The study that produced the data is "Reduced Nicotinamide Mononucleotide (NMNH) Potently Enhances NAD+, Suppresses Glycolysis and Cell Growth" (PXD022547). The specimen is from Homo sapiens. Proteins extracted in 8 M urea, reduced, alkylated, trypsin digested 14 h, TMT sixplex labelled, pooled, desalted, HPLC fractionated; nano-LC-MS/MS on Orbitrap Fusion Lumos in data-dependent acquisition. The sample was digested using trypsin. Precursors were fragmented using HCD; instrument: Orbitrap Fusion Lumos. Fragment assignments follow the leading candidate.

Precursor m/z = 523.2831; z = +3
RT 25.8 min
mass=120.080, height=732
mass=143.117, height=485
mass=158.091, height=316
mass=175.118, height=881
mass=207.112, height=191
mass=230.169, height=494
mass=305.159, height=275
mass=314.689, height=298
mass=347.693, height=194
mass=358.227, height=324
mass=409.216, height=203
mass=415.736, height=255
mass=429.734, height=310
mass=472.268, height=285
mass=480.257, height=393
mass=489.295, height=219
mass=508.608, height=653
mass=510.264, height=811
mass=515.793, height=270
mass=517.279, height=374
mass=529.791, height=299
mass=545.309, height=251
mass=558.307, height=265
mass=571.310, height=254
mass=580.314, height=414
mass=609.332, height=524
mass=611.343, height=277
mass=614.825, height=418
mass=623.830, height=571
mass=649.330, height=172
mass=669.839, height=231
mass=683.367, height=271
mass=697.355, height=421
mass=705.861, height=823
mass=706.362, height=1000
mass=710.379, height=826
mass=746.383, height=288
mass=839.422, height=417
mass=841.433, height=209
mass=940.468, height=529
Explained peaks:
120.080  immonium F
158.091  y1-NH3
175.118  y1
230.169  whole tag
305.159  y2-NH3
314.689  b4^2
358.227  b2
409.216  y3
429.734  b6^2
472.268  b3
480.257  b7^2
510.264  y4
517.279  precursor-H2O^3
529.791  b8^2
571.310  b9-H2O^2
580.314  b9^2
609.332  y5
611.343  b4-NH3
614.825  b10-H2O^2
623.830  b10^2
710.379  y6
839.422  y7
841.433  b6-NH3
940.468  y8
Leading candidate: [TMT6plex]-GANRTETVTSFR (prob. 0.99)
Theoretical neutral mass: 1566.8317 Da; Intensity explained: 64%; Cleavages seen: 10 of 11; Organism: Homo sapiens; Observed mass: 1566.827 Da; Residues the ladder does not order: G1-A2